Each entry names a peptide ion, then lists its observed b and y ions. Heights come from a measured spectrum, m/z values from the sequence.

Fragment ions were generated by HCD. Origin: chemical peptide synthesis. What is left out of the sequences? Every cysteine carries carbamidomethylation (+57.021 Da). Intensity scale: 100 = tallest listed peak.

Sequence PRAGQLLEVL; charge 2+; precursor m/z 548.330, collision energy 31
132.102 = 12 (y1)
231.170 = 17 (y2)
254.161 = 3 (b2)
255.643 = 2 (b5(2+))
312.185 = 15 (b6(2+))
360.213 = 5 (y3)
368.727 = 12 (b7(2+))
433.248 = 26 (b8(2+))
482.782 = 2 (b9(2+))
510.278 = 12 (b5)
623.362 = 43 (b6)
736.446 = 30 (b7)
865.489 = 100 (b8)
964.557 = 12 (b9)

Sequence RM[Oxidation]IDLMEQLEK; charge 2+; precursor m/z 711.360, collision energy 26
147.113 = 100 (y1)
276.155 = 98 (y2)
304.144 = 2 (b2)
388.693 = 7 (b6(2+))
389.239 = 66 (y3)
417.228 = 7 (b3)
453.215 = 48 (b7(2+))
503.250 = 3 (y8(2+))
517.244 = 31 (b8(2+))
517.298 = 43 (y4)
532.255 = 78 (b4)
559.792 = 3 (y9(2+))
573.786 = 33 (b9(2+))
638.307 = 16 (b10(2+))
645.339 = 36 (b5)
646.341 = 27 (y5)
776.379 = 71 (b6)
777.381 = 26 (y6)
890.465 = 72 (y7)
905.422 = 80 (b7)
1005.492 = 11 (y8)
1033.480 = 97 (b8)
1118.576 = 15 (y9)
1146.565 = 67 (b9)
1265.612 = 8 (y10)
1275.607 = 74 (b10)

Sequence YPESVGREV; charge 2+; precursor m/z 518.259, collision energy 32
118.086 = 1 (y1)
261.123 = 12 (b2)
390.166 = 5 (b3)
395.198 = 2 (b7(2+))
403.230 = 1 (y3)
436.727 = 100 (y8(2+))
460.251 = 24 (y4)
477.198 = 2 (b4)
559.320 = 15 (y5)
646.352 = 80 (y6)
775.394 = 77 (y7)
872.447 = 31 (y8)

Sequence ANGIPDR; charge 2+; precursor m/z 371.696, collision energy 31
175.119 = 47 (y1)
186.087 = 16 (b2)
243.109 = 24 (b3)
290.146 = 3 (y2)
387.199 = 100 (y3)
500.283 = 6 (y4)
557.304 = 34 (y5)
671.347 = 4 (y6)